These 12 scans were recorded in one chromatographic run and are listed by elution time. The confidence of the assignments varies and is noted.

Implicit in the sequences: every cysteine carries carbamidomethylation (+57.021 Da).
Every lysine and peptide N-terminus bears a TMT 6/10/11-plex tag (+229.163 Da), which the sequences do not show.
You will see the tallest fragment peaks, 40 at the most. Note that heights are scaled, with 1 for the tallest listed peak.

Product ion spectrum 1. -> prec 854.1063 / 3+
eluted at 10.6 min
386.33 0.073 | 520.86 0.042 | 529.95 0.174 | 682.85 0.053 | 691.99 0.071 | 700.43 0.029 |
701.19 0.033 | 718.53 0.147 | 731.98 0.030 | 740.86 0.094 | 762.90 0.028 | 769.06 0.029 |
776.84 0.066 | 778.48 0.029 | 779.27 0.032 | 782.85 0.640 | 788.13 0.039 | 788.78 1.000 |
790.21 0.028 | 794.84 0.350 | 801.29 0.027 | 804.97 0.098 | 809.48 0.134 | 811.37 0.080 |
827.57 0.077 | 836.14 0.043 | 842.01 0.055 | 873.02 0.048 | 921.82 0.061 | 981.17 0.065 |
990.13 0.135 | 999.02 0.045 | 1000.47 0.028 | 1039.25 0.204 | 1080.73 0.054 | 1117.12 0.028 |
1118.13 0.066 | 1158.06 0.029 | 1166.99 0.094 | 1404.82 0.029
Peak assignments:
ion	m/z
y5	718.53
y8(2+) +PSR	529.95
y12(2+)	740.86
y16(2+)	1039.25
b6	1080.73
y5-H2O	700.43
y12-H3PO4(2+)	691.99
y12-H2O(2+)	731.98
y16-H3PO4(2+)	990.13
b2-H3PO4	386.33
b10-H3PO4	1404.82
b12-H3PO4(2+)	794.84
b13-H3PO4(2+)	873.02
Suggested sequence: SS(ph)PAAKPGST(ph)PSRPSSAK [about even]; alternatively SS(ph)PAAKPGS(ph)TPSRPSSAK [less likely]
Positional isomers that this scan does not fully resolve.
Precursor neutral mass: 2559.297 Da

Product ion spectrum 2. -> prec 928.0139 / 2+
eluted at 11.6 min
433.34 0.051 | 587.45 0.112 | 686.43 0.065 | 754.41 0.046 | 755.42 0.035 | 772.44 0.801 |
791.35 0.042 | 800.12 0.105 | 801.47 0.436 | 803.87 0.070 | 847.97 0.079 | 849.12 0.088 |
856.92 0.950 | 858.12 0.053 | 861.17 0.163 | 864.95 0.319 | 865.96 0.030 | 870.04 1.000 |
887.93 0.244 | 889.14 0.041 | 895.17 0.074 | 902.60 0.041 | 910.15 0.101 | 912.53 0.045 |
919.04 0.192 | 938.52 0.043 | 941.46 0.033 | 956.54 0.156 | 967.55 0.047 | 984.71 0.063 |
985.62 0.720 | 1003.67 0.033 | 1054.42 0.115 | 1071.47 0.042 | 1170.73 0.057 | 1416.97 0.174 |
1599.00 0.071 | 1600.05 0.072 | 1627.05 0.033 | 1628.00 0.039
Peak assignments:
ion	m/z
y2 +GK	433.34
y5 +PNQ	772.44
y7 +TT(ph)	1054.42
b1 +K	587.45
b2 +V	686.43
b3 +D	801.47
b4 +T	902.60
y5-H2O	754.41
y7-H3PO4	956.54
y8-H3PO4	1071.47
y9-H3PO4	1170.73
b5-H3PO4	985.62
parent-H2O(2+)	919.04
Suggested sequence: KVDTT(ph)PNQGK [almost certain]
Molecular formula: C69[13C]12H139N17[15N]3O26P; Calculated mass: 1854.0221 Da; Precursor neutral mass: 1854.013 Da

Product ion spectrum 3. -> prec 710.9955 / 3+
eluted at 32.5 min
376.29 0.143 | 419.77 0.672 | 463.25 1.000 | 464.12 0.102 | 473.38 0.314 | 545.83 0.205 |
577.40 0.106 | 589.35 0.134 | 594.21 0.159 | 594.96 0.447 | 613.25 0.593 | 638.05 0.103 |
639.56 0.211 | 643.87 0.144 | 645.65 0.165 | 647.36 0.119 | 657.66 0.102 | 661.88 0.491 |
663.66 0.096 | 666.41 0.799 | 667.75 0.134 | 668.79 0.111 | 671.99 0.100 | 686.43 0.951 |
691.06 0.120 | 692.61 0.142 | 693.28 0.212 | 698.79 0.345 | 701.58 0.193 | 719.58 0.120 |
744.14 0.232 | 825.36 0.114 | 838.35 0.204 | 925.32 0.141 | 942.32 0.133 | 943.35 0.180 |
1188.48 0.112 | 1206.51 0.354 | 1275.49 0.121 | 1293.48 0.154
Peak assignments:
ion	m/z
y1 +K	376.29
y2 +P	473.38
y5 +PTS(ph)	838.35
y5(2+)	419.77
y6 +S	925.32
y6(2+)	463.25
y9(2+) +PTY	643.87
b3 +YSP	577.40
b6 +TS(ph)P	942.32
b8 +TY	1206.51
b9 +S	1293.48
b9(2+)	647.36
b8-H2O	1188.48
b9-H2O	1275.49
Suggested sequence: YSPTS(ph)PTYSPTS(ph)PK [about even]; alternatively YS(ph)PTSPTYSPTS(ph)PK [less likely]; alternatively YSPTS(ph)PTYSPT(ph)SPK [less likely]; alternatively Y(ph)SPTSPTYSPTS(ph)PK [less likely]
Positional isomers that this scan does not fully resolve.
Precursor neutral mass: 2129.965 Da

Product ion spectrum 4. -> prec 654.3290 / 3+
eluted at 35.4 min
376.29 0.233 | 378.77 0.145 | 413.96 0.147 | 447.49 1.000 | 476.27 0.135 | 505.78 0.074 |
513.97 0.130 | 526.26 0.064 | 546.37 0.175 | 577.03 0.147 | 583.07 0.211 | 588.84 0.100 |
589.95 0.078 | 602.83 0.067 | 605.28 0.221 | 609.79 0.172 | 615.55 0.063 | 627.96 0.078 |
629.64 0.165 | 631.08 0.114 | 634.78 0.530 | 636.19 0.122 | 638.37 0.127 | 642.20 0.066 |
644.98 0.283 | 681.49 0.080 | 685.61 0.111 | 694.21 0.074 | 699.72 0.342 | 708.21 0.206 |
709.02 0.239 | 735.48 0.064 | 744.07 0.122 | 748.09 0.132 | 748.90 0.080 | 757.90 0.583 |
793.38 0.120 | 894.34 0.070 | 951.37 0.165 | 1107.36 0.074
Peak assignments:
ion	m/z
y1 +K	376.29
y2 +A	447.49
y3 +V	546.37
y5(2+) +PL	378.77
y7(2+) +SS(ph)	505.78
b7	951.37
b7(2+)	476.27
b11(2+)	708.21
b12(2+) +V	757.90
b13(2+) +A	793.38
y11-H3PO4(2+)	627.96
b9-H3PO4	1107.36
b10-H3PO4(2+)	602.83
b11-H2O(2+)	699.72
b12-H3PO4(2+)	709.02
Suggested sequence: T(ph)PTSSPASS(ph)PLVAK [about even]; alternatively TPTSS(ph)PASS(ph)PLVAK [less likely]; alternatively TPT(ph)SSPASS(ph)PLVAK [less likely]; alternatively TPTS(ph)SPASS(ph)PLVAK [less likely]
Positional isomers that this scan does not fully resolve.
Precursor neutral mass: 1959.965 Da

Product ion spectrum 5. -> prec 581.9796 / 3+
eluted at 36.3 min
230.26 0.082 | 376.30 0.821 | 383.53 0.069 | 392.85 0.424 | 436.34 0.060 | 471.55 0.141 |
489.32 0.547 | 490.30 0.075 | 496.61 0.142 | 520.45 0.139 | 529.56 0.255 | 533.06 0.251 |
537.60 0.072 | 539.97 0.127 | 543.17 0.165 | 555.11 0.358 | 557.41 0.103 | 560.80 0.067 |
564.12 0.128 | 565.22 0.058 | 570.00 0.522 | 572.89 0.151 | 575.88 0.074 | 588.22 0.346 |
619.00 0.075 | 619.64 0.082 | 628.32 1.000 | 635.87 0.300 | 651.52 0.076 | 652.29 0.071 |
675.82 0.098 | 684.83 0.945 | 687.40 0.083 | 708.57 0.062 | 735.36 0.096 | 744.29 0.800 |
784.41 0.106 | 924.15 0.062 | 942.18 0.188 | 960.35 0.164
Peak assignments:
ion	m/z
y1 +K	376.30
y2 +L	489.32
y3 +V	588.22
y4 +V	687.40
y5 +P	784.41
y5(2+)	392.85
y6(2+) +S	436.34
b7	960.35
b10(2+) +PVV	628.32
b11(2+) +L	684.83
b8-H2O(2+)	520.45
b9-H2O(2+)	570.00
b11-H3PO4(2+)	635.87
b11-H2O(2+)	675.82
b8(2+) or b9-H3PO4(2+)	529.56
y2+i	490.30
Suggested sequence: TNSSS(ph)SSPVVLK [less likely]; alternatively TNSS(ph)SSSPVVLK [less likely]; alternatively TNS(ph)SSSSPVVLK [less likely]; alternatively TNSSSS(ph)SPVVLK [less likely]
Positional isomers that this scan does not fully resolve.
Precursor neutral mass: 1742.917 Da

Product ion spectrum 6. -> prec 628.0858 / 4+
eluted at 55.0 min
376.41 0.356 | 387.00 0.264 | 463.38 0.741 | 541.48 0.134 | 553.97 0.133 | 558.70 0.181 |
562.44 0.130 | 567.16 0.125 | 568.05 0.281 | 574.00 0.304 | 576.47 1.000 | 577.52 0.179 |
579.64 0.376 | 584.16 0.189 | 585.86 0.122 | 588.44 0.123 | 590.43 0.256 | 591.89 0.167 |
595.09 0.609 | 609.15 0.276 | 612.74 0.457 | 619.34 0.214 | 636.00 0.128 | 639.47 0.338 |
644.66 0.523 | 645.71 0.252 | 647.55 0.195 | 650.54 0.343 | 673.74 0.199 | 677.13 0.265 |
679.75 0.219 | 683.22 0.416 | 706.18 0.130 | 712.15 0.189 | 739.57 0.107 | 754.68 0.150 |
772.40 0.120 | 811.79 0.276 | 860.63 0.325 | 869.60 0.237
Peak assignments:
ion	m/z
y1 +K	376.41
y2 +S	463.38
y3 +L	576.47
y5 +PV	772.40
y5(2+)	387.00
y9(2+)	609.15
y10(2+) +A	644.66
b11(2+)	647.55
b13-H2O(2+)	739.57
b15-H2O(2+)	860.63
y3+i	577.52
Suggested sequence: ASPVTTS(ph)PTAATTQNPVLSK [about even]; alternatively AS(ph)PVTTSPTAATTQNPVLSK [less likely]; alternatively ASPVTT(ph)SPTAATTQNPVLSK [less likely]; alternatively ASPVT(ph)TSPTAATTQNPVLSK [less likely]
Positional isomers that this scan does not fully resolve.
Precursor neutral mass: 2508.314 Da

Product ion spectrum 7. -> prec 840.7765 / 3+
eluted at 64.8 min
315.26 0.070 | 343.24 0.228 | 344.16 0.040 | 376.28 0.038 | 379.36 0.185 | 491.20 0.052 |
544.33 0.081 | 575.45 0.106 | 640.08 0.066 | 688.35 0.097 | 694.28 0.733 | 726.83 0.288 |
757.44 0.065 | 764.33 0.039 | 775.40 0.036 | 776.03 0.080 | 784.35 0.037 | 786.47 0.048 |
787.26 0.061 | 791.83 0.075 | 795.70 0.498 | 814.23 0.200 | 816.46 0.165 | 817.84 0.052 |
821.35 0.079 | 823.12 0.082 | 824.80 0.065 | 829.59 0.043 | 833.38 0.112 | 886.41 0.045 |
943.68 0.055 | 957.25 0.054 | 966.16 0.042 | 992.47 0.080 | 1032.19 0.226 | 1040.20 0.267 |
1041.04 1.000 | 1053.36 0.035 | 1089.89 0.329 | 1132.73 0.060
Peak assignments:
ion	m/z
y1 +K	376.28
y3 +PA	544.33
y5 +GR	757.44
y5(2+)	379.36
y8(2+) +YND	575.45
y9(2+) +E	640.08
y12(2+) +PTI	795.70
y16(2+)	1041.04
y17(2+) +P	1089.89
y17(3+)	726.83
b1 +L	343.24
b5	764.33
b12(2+)	824.80
y12-H2O(2+)	786.47
y14-H3PO4(2+)	886.41
y15-H3PO4(2+)	943.68
y16-H2O(2+)	1032.19
b12-H3PO4(2+)	776.03
a1	315.26
y16(3+) or y17-H3PO4(3+)	694.28
b6-H3PO4 or b13-H3PO4(2+)	833.38
Suggested sequence: LPPNLS(ph)PTIEYNDGRPAK [highly likely]
Molecular formula: C104[13C]8H181N26[15N]2O35P; Calculated mass: 2519.3191 Da; Precursor neutral mass: 2519.308 Da

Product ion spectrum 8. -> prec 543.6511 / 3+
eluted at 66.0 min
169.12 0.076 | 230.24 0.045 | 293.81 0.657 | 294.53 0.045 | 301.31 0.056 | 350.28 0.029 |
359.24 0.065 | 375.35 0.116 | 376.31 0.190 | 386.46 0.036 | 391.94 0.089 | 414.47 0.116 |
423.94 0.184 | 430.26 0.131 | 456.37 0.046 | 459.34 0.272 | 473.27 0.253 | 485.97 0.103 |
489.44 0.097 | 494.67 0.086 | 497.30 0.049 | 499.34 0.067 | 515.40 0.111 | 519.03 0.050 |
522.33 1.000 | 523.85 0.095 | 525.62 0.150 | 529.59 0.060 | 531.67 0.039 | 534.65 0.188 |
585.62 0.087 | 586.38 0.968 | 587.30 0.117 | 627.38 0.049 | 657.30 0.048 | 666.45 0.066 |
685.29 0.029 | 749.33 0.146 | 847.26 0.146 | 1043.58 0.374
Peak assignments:
ion	m/z
y1 +K	376.31
y2 +L	489.44
y3 +P	586.38
y3(2+)	293.81
y5(2+) +PV	391.94
b2 +EP	456.37
b4 +PL	666.45
b5 +T(ph)	847.26
b7 +PV	1043.58
b7(2+)	522.33
b5-H3PO4	749.33
b5-H3PO4(2+)	375.35
b6-H3PO4(2+)	423.94
Suggested sequence: EPPLT(ph)PVPLK [almost certain]
Molecular formula: C68[13C]8H128N13[15N]2O21P; Calculated mass: 1627.9356 Da; Precursor neutral mass: 1627.931 Da

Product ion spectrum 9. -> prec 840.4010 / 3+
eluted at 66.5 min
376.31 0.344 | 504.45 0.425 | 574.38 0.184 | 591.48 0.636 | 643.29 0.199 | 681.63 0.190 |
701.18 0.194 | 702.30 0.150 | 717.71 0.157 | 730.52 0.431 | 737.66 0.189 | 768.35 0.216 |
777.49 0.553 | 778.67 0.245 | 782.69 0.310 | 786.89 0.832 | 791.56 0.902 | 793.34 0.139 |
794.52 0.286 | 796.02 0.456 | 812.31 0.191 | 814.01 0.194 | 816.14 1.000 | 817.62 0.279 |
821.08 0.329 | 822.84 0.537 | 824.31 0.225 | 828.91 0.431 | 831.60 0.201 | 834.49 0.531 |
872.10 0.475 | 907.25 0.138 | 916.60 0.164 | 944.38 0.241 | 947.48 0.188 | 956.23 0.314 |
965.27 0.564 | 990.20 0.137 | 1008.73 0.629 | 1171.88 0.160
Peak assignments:
ion	m/z
y1 +K	376.31
y2 +Q	504.45
y3 +S	591.48
y4 +W	777.49
y5 +G	834.49
y6 +L	947.48
b3 +DTQ	574.38
b11(2+)	730.52
b12(2+) +L	786.89
b14(2+) +LG	872.10
b15(2+) +W	965.27
b16(2+) +S	1008.73
b4-H3PO4	643.29
b11-H3PO4(2+)	681.63
b13-H3PO4(2+)	794.52
b14-H3PO4(2+)	822.84
b15-H2O(2+)	956.23
y4+i	778.67
Suggested sequence: DTQS(ph)PSTCSEGLLGWSQK [about even]; alternatively DTQSPS(ph)TCSEGLLGWSQK [less likely]; alternatively DT(ph)QSPSTCSEGLLGWSQK [less likely]; alternatively DTQSPST(ph)CSEGLLGWSQK [less likely]
Positional isomers that this scan does not fully resolve.
Precursor neutral mass: 2518.181 Da

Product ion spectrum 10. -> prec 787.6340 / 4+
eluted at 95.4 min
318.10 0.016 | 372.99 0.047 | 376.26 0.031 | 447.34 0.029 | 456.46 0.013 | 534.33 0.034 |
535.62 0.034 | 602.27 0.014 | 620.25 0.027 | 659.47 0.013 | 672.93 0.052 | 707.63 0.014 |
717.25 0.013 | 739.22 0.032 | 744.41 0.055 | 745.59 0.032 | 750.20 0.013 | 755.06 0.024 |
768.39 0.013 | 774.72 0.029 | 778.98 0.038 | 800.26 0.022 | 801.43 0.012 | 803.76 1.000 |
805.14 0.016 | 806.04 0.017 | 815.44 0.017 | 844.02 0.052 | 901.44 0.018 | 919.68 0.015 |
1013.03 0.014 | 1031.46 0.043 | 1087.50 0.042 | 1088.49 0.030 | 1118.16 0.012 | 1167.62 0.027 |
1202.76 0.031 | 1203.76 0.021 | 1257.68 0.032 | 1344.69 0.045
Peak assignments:
ion	m/z
y1 +K	376.26
y2 +A	447.34
y3 +S	534.33
y5 +PL	744.41
y16(2+)	1031.46
b9	1087.50
b20(2+)	1202.76
a11	1257.68
y5+i	745.59
b9+i	1088.49
Suggested sequence: LILTDSGSAPTFCS(ph)DDEDVAPLSAK [less likely]; alternatively LILTDSGSAPT(ph)FCSDDEDVAPLSAK [less likely]; alternatively LILTDSGS(ph)APTFCSDDEDVAPLSAK [less likely]; alternatively LILTDS(ph)GSAPTFCSDDEDVAPLSAK [less likely]
Positional isomers that this scan does not fully resolve.
Precursor neutral mass: 3146.507 Da

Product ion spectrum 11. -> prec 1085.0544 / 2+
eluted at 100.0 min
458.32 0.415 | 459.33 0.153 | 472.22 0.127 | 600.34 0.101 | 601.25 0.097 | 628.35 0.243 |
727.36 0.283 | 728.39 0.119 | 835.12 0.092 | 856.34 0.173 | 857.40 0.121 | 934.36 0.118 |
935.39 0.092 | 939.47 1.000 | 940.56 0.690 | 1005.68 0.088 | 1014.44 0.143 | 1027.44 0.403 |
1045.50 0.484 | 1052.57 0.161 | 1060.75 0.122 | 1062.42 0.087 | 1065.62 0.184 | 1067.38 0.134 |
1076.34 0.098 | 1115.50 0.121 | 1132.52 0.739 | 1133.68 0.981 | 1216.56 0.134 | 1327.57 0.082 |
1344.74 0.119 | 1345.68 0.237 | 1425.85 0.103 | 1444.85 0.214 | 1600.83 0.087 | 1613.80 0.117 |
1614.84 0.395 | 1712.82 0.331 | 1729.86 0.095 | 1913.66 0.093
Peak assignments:
ion	m/z
y4	472.22
y5 +E	601.25
y8 +GYI	934.36
y10 +PT	1132.52
b2 +LD	458.32
b4 +GL	628.35
b5 +V	727.36
y10-NH3	1115.50
y12-H3PO4	1344.74
y15-H3PO4	1613.80
b7-H3PO4	939.47
a4	600.34
b6 or y15(2+)	856.34
b2+i	459.33
b5+i	728.39
b7-H3PO4+i	940.56
Suggested sequence: LDGLVET(ph)PTGYIESLPR [almost certain]
Molecular formula: C91[13C]4H155N21[15N]O33P; Calculated mass: 2168.0969 Da; Precursor neutral mass: 2168.094 Da

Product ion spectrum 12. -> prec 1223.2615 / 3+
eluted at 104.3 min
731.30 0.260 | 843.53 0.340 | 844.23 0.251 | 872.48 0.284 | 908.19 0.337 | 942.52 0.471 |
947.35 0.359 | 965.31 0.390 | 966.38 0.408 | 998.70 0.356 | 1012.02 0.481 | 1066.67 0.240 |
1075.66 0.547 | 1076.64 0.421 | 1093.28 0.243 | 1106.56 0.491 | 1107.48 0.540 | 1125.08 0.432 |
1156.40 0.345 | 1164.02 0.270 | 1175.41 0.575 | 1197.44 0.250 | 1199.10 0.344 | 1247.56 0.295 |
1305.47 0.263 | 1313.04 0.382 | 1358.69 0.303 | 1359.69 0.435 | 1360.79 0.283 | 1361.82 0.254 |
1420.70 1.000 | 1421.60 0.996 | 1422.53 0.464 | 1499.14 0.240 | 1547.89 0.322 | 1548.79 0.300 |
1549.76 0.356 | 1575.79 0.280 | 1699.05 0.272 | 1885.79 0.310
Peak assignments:
ion	m/z
y7	731.30
y9 +SE	947.35
y13	1358.69
y16(2+) +LTD	844.23
b6	965.31
b7 +Q	1093.28
b9 +VL	1305.47
b10 +D	1420.70
b13(2+) +GAH	843.53
b21(2+)	1247.56
b17-H3PO4(2+)	998.70
b19-H3PO4(2+)	1106.56
b10+i	1421.60
Suggested sequence: SLEQYDQVLDGAHGAS(ph)LTDLANLSEGVSLAER [more likely than not]; alternatively SLEQYDQVLDGAHGASLT(ph)DLANLSEGVSLAER [less likely]
Positional isomers that this scan does not fully resolve.
Precursor neutral mass: 3666.763 Da

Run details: Organism: Homo sapiens. Nuclear/cytosolic fractionation; LysC/trypsin digestion, TMT labelling and pooling, Fe-NTA phosphopeptide enrichment, high-pH reversed-phase fractionation (6 fractions); nanoLC on Accucore150 C18, Orbitrap Fusion Lumos, SPS-MS3 TMT. Digestion: trypsin. How were the spectra acquired? On Orbitrap Fusion Lumos, using CID. Expect fragment mass errors of up to 0.5 m/z.